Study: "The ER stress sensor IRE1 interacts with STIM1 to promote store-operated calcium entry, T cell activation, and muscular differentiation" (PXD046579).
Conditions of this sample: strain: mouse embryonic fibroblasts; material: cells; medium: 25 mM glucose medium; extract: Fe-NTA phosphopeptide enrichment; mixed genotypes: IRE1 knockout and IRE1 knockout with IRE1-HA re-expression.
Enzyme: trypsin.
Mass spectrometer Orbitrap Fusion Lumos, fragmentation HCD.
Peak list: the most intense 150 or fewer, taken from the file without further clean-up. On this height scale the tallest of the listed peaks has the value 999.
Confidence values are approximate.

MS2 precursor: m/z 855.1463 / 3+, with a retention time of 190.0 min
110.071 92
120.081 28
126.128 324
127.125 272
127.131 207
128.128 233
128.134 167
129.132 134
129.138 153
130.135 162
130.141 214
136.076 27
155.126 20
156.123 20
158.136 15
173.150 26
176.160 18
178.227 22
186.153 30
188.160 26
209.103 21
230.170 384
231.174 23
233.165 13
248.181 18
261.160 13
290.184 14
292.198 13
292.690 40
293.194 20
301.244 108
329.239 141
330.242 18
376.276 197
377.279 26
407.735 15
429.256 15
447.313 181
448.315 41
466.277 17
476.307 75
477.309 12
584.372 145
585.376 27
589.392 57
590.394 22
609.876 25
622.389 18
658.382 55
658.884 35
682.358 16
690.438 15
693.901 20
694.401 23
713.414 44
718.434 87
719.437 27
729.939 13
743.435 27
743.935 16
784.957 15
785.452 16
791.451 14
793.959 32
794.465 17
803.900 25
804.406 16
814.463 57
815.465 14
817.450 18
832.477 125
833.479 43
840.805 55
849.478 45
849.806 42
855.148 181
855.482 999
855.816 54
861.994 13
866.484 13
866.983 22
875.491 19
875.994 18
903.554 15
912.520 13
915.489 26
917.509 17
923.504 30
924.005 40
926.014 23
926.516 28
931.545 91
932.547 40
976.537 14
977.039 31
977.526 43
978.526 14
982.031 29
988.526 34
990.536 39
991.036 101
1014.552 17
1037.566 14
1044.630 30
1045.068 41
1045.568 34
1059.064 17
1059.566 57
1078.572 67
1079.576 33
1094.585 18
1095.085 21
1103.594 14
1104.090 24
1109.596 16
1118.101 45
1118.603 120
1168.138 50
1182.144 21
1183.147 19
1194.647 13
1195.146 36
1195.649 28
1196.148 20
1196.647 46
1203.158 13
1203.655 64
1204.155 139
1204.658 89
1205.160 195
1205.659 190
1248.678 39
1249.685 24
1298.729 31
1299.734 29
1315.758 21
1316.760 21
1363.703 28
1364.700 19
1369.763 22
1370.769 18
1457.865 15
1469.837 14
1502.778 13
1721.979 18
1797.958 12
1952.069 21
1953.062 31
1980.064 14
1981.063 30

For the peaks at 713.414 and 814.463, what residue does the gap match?
The spacing comes out at 101.049. That corresponds to threonine (T), residue mass 101.048.

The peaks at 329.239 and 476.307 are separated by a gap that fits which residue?
Observed difference: 147.068. Matching residue: phenylalanine (F). Residue mass: 147.068.

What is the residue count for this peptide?
Number of residues: 18.

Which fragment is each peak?
- 110.071: immonium H
- 120.081: immonium F
- 126.128: reporter ion
- 127.125: reporter ion
- 127.131: reporter ion
- 128.128: reporter ion
- 128.134: reporter ion
- 129.132: reporter ion
- 129.138: reporter ion
- 130.135: reporter ion
- 130.141: reporter ion
- 136.076: immonium Y
- 209.103: internal HA
- 230.170: intact tag
- 231.174: intact tag M+1
- 233.165: internal FL-CO
- 261.160: internal FL
- 292.690: y_3 2+
- 293.194: y_3 2+ M+1
- 301.244: a_1
- 329.239: b_1
- 330.242: b_1 M+1
- 376.276: y_1
- 377.279: y_1 M+1
- 407.735: y_5 2+
- 447.313: y_2
- 448.315: y_2 M+1
- 476.307: b_2
- 477.309: b_2 M+1
- 584.372: y_3
- 585.376: y_3 M+1
- 589.392: b_3
- 590.394: b_3 M+1
- 658.382: b_9 2+
- 658.884: b_9 2+ M+1
- 682.358: y_10 2+
- 690.438: a_4
- 693.901: b_10 2+
- 694.401: b_10 2+ M+1
- 713.414: y_4
- 718.434: b_4
- 719.437: b_4 M+1
- 743.435: b_11 2+
- 743.935: b_11 2+ M+1
- 784.957: b_12-H2O 2+
- 785.452: b_12-NH3 2+
- 793.959: b_12 2+
- 794.465: b_12 2+ M+1
- 814.463: y_5
- 815.465: y_5 M+1
- 832.477: b_5
- 833.479: b_5 M+1
- 849.478: parent-NH3 3+
- 849.806: parent-NH3 3+ M+1
- 855.148: parent 3+
- 866.484: y_13 2+
- 866.983: b_13-NH3 2+
- 875.491: b_13 2+
- 875.994: b_13 2+ M+1
- 903.554: a_6
- 917.509: b_14-NH3 2+
- 923.504: y_14 2+
- 924.005: y_14 2+ M+1
- 926.014: b_14 2+
- 926.516: b_14 2+ M+1
- 931.545: b_6
- 932.547: b_6 M+1
- 977.526: y_6
- 978.526: y_6 M+1
- 982.031: b_15-NH3 2+
- 990.536: b_15 2+
- 1044.630: b_7
- 1059.064: b_16 2+
- 1078.572: y_7
- 1079.576: y_7 M+1
- 1094.585: b_17 2+
- 1095.085: b_17 2+ M+1
- 1109.596: y_17-NH3 2+
- 1118.101: y_17 2+
- 1248.678: y_9
- 1249.685: y_9 M+1
- 1298.729: b_9-NH3
- 1299.734: b_9-NH3 M+1
- 1315.758: b_9
- 1316.760: b_9 M+1
- 1363.703: y_10
- 1364.700: y_10 M+1
- 1369.763: b_10-NH3
- 1370.769: b_10-NH3 M+1
- 1502.778: y_11-NH3
- 1952.069: a_15
- 1953.062: a_15 M+1
- 1980.064: b_15
- 1981.063: b_15 M+1

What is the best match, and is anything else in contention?
- (tmt)-VFLENVIRDAVTYTEHAK(tmt): 0.99

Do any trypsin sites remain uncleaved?
1, C-terminal to R8.

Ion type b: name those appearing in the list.
b1, b2, b3, b4, b5, b6, b7, b9, b10, b11, b12, b13, b14, b15, b16 and b17.

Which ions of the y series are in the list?
y1, y2, y3, y4, y5, y6, y7, y9, y10, y13, y14 and y17.

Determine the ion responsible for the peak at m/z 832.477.
m/z 832.477: b_5, the first 5 residues (VFLEN), charge 1+.